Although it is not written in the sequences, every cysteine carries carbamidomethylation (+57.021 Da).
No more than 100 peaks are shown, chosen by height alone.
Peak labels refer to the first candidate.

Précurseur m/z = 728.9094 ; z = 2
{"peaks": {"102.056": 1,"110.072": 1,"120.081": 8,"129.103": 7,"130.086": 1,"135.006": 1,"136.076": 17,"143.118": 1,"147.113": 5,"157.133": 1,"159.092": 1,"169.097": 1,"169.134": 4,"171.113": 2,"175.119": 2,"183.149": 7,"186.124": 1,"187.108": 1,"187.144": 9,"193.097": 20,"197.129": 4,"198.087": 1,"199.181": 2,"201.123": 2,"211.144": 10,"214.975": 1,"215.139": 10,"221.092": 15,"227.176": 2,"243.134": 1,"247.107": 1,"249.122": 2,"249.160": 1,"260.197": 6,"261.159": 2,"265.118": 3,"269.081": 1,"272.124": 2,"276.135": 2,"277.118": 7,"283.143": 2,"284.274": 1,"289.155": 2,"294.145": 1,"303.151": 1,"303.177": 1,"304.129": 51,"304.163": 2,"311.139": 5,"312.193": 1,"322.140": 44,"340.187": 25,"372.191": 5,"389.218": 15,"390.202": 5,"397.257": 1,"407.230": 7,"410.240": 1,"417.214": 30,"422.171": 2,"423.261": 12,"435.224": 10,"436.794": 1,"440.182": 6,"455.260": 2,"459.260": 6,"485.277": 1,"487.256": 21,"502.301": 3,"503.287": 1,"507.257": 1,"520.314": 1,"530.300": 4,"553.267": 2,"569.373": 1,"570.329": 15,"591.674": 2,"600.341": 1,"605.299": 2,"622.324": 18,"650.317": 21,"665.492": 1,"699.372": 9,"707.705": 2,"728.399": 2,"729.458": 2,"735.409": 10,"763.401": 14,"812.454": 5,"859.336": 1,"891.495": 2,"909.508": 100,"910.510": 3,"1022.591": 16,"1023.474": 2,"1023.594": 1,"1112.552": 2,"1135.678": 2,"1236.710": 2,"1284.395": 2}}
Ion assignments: 102.056 -> E immonium, 120.081 -> F immonium, 129.103 -> y1-18, 130.086 -> y1-17, 136.076 -> Y immonium, 147.113 -> y1, 183.149 -> int. IP-28, 187.144 -> int. TL-28, 193.097 -> a2, 197.129 -> int. TL-18, 199.181 -> int. LI-28, 211.144 -> int. IP, 215.139 -> int. TL, 221.092 -> b2, 227.176 -> int. LI, 243.134 -> int. LE, 247.107 -> int. YT-18, 249.122 -> int. EF-28, 260.197 -> y2, 265.118 -> int. YT, 277.118 -> int. EF, 283.143 -> int. FY-28, 294.145 -> a3, 304.129 -> b3-18, 311.139 -> int. FY, 322.140 -> b3, 340.187 -> int. PLE, 372.191 -> int. LEF-18, 390.202 -> int. LEF, 407.230 -> a4, 417.214 -> b4-18, 422.171 -> int. EFY-18, 423.261 -> y3, 435.224 -> b4, 440.182 -> int. EFY, 455.260 -> y7^2, 487.256 -> int. PLEF, 503.287 -> y8-17^2, 530.300 -> b5-18, 553.267 -> int. LEFY, 570.329 -> y4, 650.317 -> int. PLEFY, 699.372 -> y5, 763.401 -> int. PLEFYL, 812.454 -> y6, 891.495 -> y7-18, 909.508 -> y7, 910.510 -> y7 M+1, 1022.591 -> y8, 1023.594 -> y8 M+1, 1135.678 -> y9
Suggested sequence: GYTLIPLEFYLK (secure, 99%)
Chemical formula: C73H109N13O18 | Calculated monoisotopic mass: 1455.8014 Da | Mass error: +2.0 ppm | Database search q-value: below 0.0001 | Residues whose order the peaks leave open: G1-Y2

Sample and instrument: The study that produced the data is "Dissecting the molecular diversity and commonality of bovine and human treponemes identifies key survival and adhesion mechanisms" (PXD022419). The sample: organism: Treponema phagedenis; material: cell pellet. The proteins underwent trypsin digestion. MS instrument: Q Exactive.